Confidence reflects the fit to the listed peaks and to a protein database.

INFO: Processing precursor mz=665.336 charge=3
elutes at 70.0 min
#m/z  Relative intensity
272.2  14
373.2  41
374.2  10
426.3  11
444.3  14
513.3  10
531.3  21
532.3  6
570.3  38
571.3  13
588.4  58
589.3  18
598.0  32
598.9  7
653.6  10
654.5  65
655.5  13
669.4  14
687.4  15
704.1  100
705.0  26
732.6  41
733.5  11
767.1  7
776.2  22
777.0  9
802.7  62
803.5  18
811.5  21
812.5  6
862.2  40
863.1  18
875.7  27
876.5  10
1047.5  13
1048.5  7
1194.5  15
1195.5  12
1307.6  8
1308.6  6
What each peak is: y2 at 272.2, y3 at 373.2, y3 isotope at 374.2, y4-H2O at 426.3, y4 at 444.3, y5-H2O at 513.3, y5 at 531.3, y5 isotope at 532.3, y6-H2O at 570.3, y6 at 588.4, y6 isotope at 589.3, b10²⁺ at 598.0, b11²⁺ at 654.5, y7-H2O at 669.4, y7 at 687.4, b12²⁺ at 704.1, b13²⁺ at 732.6, b14-H2O²⁺ at 767.1, b14²⁺ at 776.2, b15-H2O²⁺ at 802.7, b15²⁺ at 811.5, b16²⁺ at 862.2, b9 at 1047.5, b9 isotope at 1048.5, b10 at 1194.5, b10 isotope at 1195.5, b11 at 1307.6, b11 isotope at 1308.6
Candidate: LLEM[Dioxidation]EEQAAFLVGSATPR
How sure: fair
Observed mass: 1992.986 Da

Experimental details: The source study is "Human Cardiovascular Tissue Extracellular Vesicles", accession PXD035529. The sample: organism: Homo sapiens; material: carotid artery tissue extracellular vesicles. For digestion, trypsin was used. MS instrument: Orbitrap Fusion Lumos | fragmentation: CID. Fragments were measured at unit resolution, so match them within 0.5 m/z.